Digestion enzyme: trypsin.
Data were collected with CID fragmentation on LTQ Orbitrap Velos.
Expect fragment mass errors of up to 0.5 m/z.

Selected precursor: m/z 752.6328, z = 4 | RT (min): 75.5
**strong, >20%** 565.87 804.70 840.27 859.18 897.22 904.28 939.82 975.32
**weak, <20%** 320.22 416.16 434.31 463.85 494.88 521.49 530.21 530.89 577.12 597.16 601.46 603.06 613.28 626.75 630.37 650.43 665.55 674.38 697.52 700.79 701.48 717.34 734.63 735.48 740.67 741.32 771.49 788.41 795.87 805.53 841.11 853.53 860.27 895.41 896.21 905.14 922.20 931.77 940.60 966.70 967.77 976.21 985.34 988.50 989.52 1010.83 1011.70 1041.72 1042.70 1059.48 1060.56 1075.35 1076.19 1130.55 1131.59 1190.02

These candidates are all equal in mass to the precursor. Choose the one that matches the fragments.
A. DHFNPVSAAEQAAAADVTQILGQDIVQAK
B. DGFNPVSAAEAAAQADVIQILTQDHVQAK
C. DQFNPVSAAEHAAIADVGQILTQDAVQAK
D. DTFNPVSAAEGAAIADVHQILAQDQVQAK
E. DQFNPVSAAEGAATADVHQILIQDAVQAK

Best fit: B

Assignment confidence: 99%
What each peak is: 320.22 is b3, 416.16 is b4-18, 434.31 is b4, 463.85 is y8^2+, 565.87 is b12^2+, 601.46 is b13^2+, 603.06 is y16^3+, 613.28 is b6-17, 626.75 is y17^3+, 630.37 is b6, 674.38 is y19^3+, 697.52 is y6 or y12^2+, 700.79 is b15^2+, 717.34 is b7, 788.41 is b8, 804.70 is y14^2+, 840.27 is y15^2+, 859.18 is y25^3+, 897.22 is y26^3+, 904.28 is y16^2+, 939.82 is y17^2+, 975.32 is y18^2+, 988.50 is b10, 989.52 is b10 M+1, 1010.83 is y19^2+, 1059.48 is b11, 1060.56 is b11 M+1, 1130.55 is b12, 1131.59 is b12 M+1